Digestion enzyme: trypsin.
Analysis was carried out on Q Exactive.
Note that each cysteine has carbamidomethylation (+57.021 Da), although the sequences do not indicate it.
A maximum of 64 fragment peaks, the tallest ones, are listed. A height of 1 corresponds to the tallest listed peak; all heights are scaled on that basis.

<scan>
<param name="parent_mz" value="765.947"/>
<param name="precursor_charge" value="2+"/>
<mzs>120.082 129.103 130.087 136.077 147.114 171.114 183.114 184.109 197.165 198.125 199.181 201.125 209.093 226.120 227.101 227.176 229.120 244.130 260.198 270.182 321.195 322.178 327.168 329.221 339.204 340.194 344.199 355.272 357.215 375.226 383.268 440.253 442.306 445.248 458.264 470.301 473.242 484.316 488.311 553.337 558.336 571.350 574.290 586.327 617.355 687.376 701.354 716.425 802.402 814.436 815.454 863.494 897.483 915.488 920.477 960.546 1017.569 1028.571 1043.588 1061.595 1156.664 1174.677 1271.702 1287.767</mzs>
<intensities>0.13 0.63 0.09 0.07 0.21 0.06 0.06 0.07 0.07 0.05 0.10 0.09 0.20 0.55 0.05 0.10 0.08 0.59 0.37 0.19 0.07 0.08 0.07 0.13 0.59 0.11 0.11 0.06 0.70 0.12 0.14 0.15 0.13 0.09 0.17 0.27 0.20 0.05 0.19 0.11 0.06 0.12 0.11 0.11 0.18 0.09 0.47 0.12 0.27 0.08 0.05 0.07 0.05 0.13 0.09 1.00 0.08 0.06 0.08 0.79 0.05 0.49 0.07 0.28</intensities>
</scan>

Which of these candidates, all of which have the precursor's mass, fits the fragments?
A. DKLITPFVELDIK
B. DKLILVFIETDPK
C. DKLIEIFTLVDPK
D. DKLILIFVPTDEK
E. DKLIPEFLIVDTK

(A)

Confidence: 0.99
Peak annotations:
147.114 y1
260.198 y2
375.226 y3
488.311 y4
617.355 y5
716.425 y6
863.494 y7
960.546 y8
1061.595 y9
1174.677 y10
1287.767 y11
244.130 b2
357.215 b3
470.301 b4
571.350 b5
1043.588 b9
1156.664 b10
1271.702 b11
129.103 y1-H2O
130.087 y1-NH3
226.120 b2-H2O
227.101 b2-NH3
339.204 b3-H2O
340.194 b3-NH3
553.337 b5-H2O
329.221 a3
442.306 a4
199.181 int(LI-CO)
201.125 int(VE-CO)
227.176 int(LI)
229.120 int(VE)
344.199 int(PFV)
355.272 int(KLI)
445.248 int(TPFV)
473.242 int(PFVE)
586.327 int(PFVEL)
701.354 int(PFVELD)
120.082 immonium F